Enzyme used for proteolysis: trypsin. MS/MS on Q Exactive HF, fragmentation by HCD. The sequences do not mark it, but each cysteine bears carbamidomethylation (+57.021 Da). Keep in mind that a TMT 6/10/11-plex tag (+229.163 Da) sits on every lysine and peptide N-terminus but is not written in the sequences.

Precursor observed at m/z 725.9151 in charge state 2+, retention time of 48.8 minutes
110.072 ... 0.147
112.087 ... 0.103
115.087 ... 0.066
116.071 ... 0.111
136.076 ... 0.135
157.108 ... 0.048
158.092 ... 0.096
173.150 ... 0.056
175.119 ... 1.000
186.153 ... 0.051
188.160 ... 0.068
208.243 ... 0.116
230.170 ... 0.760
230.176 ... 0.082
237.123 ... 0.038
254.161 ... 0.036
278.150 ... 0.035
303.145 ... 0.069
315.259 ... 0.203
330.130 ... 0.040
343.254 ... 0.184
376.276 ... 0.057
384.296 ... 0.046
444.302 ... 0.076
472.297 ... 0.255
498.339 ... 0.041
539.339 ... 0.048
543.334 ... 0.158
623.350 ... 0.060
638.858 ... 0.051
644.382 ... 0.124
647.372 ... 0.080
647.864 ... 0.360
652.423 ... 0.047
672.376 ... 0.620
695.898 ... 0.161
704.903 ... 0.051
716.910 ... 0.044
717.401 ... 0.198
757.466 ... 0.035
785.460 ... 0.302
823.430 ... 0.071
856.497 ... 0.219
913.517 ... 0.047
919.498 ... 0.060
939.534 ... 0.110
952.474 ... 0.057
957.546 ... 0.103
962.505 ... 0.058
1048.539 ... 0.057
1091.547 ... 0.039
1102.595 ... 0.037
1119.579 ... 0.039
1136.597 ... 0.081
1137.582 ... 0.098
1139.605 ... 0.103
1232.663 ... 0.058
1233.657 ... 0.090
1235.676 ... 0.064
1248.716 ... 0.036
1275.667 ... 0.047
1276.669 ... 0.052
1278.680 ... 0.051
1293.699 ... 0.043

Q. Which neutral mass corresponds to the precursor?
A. Applying (m/z − 1.00728) × 2 yields 1449.816 Da.

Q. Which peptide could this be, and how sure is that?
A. LEAEIATYRR [firm, 99%]

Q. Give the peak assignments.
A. y1 (175.119), b1 (343.254), b2 (472.297), b3 (543.334), b4 (672.376), b5 (785.460), b6 (856.497), b7 (957.546), b9^2 (638.858), y1-H2O (157.108), y1-NH3 (158.092), y8-NH3 (962.505), y9-NH3 (1091.547), b7-H2O (939.534), b8-H2O (1102.595), a1 (315.259), a2 (444.302), a4 (644.382), a5 (757.466), parent-H2O^2 (716.910), parent-NH3^2 (717.401), int(EAE) (330.130), imm(R-NH3) (112.087), imm(Y) (136.076), whole tag (230.170)

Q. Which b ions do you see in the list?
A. b1, b2, b3, b4, b5, b6, b7 and b9.

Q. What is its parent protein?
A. Keratin, type I cytoskeletal 18 (KRT18, P05783), residues 373 to 382.